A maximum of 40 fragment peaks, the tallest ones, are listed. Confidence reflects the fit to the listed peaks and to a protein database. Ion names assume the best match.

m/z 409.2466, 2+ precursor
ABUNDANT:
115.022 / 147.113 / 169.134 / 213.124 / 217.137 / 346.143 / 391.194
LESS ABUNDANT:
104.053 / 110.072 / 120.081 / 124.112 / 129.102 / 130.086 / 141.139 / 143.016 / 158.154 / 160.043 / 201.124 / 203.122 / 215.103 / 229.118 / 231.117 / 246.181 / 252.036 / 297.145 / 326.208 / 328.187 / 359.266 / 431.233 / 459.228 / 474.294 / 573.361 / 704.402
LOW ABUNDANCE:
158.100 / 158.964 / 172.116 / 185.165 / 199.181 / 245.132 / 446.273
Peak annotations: [(104.053, "immonium M"), (129.102, "y1-H2O"), (130.086, "y1-NH3"), (147.113, "y1"), (217.137, "a2"), (245.132, "b2"), (246.181, "y2"), (328.187, "internal-VDI"), (346.143, "internal-MVD"), (359.266, "y3"), (431.233, "a4"), (459.228, "b4"), (474.294, "y4"), (573.361, "y5"), (704.402, "y6")]
Likeliest peptide: IMVDIVK 99%
PTMs: none
Formula: C37H68N8O10S
Calculated mass: 816.4779 Da
Error: +0.9 ppm
Bond coverage: 6 of 6
Source protein: Prolactin-inducible protein homolog (Pip, O70417)
Precursor neutral mass: 816.479 Da
Order taken from the database: none

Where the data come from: The analysed material came from Rattus norvegicus. Recorded for this sample: method: nanoLC-MS/MS, data-dependent acquisition, label-free. Protease used: trypsin.